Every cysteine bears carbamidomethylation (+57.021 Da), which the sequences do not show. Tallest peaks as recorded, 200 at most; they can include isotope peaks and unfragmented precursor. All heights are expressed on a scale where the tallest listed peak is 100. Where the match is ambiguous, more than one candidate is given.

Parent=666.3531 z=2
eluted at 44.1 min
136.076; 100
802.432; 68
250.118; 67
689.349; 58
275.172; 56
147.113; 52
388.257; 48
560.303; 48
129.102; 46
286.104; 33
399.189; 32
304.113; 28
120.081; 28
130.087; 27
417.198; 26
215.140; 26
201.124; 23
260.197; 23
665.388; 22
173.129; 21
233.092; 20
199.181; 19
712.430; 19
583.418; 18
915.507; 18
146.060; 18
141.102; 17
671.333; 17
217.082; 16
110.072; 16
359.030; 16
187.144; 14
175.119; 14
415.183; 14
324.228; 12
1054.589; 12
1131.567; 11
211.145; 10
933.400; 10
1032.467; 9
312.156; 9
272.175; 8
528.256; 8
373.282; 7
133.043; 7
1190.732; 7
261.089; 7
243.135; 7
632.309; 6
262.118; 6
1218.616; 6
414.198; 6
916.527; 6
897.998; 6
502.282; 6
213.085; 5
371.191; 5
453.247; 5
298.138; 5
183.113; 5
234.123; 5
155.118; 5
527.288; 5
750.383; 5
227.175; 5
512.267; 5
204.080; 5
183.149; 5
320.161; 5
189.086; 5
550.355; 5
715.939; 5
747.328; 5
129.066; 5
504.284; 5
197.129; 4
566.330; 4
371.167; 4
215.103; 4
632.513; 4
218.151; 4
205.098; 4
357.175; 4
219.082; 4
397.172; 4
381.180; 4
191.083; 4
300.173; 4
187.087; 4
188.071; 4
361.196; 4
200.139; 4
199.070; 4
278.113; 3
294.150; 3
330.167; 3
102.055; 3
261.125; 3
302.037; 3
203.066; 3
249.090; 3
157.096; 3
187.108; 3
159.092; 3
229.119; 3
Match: LSDTLIEGDIGAK
Match confidence: strong, 90%
Chemical formula: C57H98N14O22 | Calculated monoisotopic mass: 1330.6980 Da | Share of listed intensity explained: 46% | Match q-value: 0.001 | From protein: Signal recognition particle-docking protein sY (sY, S6A4H6) | Residues: 29-41 | Measured neutral mass: 1330.692 Da | Order taken from the database: D3-T4, G8-D9
Peak identities: imm. E (102.055), y1-H2O (129.102), y1-NH3 (130.087), y1 (147.113), a2 (173.129), b2-H2O (183.113), y2-H2O (200.139), b2 (201.124), y2 (218.151), y3 (275.172), internal SDT-H2O (286.104), b3-H2O (298.138), internal SDT (304.113), internal DTL-H2O (312.156), internal DTL (330.167), internal DIGA (357.175), y4 (388.257), b4-H2O (399.189), internal IEGD (415.183), b4 (417.198), b5-H2O (512.267), y6 (560.303), y7-H2O (671.333), y7 (689.349), y8 (802.432), y9 (915.507), y12 (1218.616)

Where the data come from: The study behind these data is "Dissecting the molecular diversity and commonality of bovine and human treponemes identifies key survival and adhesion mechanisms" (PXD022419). Sample details: organism: Treponema pedis; material: cell pellet. The digestion used trypsin. Acquisition instrument: Q Exactive.